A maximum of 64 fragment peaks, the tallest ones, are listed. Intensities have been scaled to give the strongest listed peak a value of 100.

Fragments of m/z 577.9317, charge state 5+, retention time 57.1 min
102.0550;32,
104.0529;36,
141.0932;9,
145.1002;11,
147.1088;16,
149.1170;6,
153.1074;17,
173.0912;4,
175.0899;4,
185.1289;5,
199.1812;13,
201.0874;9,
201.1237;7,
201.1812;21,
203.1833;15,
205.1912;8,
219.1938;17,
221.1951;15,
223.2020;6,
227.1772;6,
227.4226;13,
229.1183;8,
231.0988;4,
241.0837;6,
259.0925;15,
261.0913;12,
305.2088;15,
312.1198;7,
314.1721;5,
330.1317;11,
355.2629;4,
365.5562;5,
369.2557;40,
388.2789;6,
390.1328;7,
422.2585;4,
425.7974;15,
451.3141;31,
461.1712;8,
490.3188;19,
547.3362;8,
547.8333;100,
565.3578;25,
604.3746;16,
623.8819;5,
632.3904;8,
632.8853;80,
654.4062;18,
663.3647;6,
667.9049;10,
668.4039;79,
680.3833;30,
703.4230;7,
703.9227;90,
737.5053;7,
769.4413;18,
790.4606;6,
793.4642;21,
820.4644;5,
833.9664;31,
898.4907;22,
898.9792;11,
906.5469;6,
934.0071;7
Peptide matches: {"(+304.21)-K(+304.21)IEDLGAAMEEALILDNK(+304.21)": "99%"}
PTMs: an iTRAQ 8-plex tag on the N-terminus, an iTRAQ 8-plex tag on K1 and an iTRAQ 8-plex tag on K18
Chemical formula: C106[13C]21H217N30[15N]3O39S
Calculated mass: 2884.6348 Da
Mass error: -4.4 ppm
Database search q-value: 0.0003
Fragment matches:
m/z 102.0550: imm E
m/z 104.0529: imm M
m/z 173.0912: EA-CO internal
m/z 185.1289: AL internal
m/z 201.0874: EA internal
m/z 201.1237: DL-CO internal
m/z 229.1183: DL internal
m/z 259.0925: EE internal
m/z 305.2088: cleaved tag
m/z 369.2557: b1++
m/z 390.1328: MEE internal
m/z 425.7974: b2++
m/z 451.3141: y1
m/z 490.3188: b3++
m/z 547.8333: b4++
m/z 565.3578: y2
m/z 604.3746: b5++
m/z 623.8819: b6-H2O++
m/z 632.8853: b6++
m/z 663.3647: y3-NH3
m/z 668.4039: b7++
m/z 680.3833: y3
m/z 703.9227: b8++
m/z 737.5053: b1
m/z 769.4413: b9++
m/z 793.4642: y4
m/z 833.9664: b10++
m/z 898.4907: b11++
m/z 906.5469: y5
m/z 934.0071: b12++

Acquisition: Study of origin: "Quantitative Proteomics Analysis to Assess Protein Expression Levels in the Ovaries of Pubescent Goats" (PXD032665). The specimen is from Capra hircus. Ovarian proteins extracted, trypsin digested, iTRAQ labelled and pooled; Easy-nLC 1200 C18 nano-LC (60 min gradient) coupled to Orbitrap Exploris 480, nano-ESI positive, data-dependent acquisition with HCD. Sample conditions: strain: Anhui white goat; material: ovary; itraq mix: prepubertal and pubertal ovaries. The digesting enzyme was trypsin.